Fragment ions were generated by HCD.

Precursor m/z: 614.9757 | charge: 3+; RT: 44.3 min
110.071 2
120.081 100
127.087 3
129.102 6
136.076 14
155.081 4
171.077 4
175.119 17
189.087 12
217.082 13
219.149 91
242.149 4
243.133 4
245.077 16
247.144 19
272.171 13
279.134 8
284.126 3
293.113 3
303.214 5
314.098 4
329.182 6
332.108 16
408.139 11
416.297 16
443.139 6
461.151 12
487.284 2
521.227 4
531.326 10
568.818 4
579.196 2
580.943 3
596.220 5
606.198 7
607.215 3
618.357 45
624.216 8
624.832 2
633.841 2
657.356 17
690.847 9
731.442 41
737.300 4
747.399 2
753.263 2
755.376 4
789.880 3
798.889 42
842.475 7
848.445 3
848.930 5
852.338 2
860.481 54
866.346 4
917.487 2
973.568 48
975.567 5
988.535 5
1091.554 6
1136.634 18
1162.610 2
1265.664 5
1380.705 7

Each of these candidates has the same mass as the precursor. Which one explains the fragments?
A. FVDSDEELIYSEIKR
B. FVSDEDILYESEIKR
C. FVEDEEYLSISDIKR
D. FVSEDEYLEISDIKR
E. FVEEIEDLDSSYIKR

D, that is, FVSEDEYLEISDIKR. The number of matched b and y ions is 5 for A, 7 for B, 8 for C, 17 for D and 5 for E.

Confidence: 0.99
Peak identities: 120.081: F immonium, 136.076: Y immonium, 175.119: y1, 189.087: SE-CO internal, 217.082: SE internal, 219.149: a2, 243.133: LE internal, 245.077: ED internal, 247.144: b2, 293.113: EY internal, 303.214: y2, 314.098: SED-H2O internal, 332.108: SED internal, 408.139: DEY internal, 416.297: y3, 461.151: SEDE internal, 487.284: y8++, 521.227: DEYL internal, 531.326: y4, 568.818: y9++, 618.357: y5, 624.832: y10-NH3++, 690.847: y11++, 731.442: y6, 755.376: y12++, 789.880: y13-H2O++, 798.889: y13++, 842.475: y7-H2O, 852.338: b7-H2O, 860.481: y7, 973.568: y8, 1136.634: y9, 1265.664: y10, 1380.705: y11